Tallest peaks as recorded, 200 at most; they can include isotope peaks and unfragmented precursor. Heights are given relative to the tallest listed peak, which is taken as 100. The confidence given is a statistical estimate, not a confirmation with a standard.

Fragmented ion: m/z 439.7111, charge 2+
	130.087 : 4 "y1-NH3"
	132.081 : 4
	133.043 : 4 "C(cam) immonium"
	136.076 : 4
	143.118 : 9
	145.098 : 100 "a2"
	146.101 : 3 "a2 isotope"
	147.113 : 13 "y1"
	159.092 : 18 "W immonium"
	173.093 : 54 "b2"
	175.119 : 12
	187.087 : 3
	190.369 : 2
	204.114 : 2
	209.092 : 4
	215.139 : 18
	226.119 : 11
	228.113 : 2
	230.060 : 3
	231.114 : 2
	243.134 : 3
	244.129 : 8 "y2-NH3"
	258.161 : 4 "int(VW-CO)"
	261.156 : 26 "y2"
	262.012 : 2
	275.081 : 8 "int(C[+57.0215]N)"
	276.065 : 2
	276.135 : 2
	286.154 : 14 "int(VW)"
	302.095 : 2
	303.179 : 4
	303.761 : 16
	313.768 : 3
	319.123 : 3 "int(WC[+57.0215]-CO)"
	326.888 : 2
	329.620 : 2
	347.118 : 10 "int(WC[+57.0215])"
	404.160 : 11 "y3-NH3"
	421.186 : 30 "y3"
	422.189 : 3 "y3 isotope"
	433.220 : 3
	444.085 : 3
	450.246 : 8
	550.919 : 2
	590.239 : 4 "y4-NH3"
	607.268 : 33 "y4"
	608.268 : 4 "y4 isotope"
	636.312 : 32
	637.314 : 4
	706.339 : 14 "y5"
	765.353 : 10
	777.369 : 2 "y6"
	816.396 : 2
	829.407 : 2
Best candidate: TAVWC[+57.0215]NK
Est. probability: 0.90
Also possible: -
PTMs: carbamidomethylation on C5 | Molecular formula: C38H59N11O11S | Theoretical neutral mass: 877.4116 Da | Share of listed intensity explained: 67% | Stretches of unproven order: none

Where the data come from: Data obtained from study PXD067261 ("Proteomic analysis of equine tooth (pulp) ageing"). This sample is of Equus caballus origin. Recorded for this sample: material: dental pulp of cheek tooth; extract: guanidine hydrochloride extract. For digestion, trypsin was used. The measurements were made on Q Exactive HF.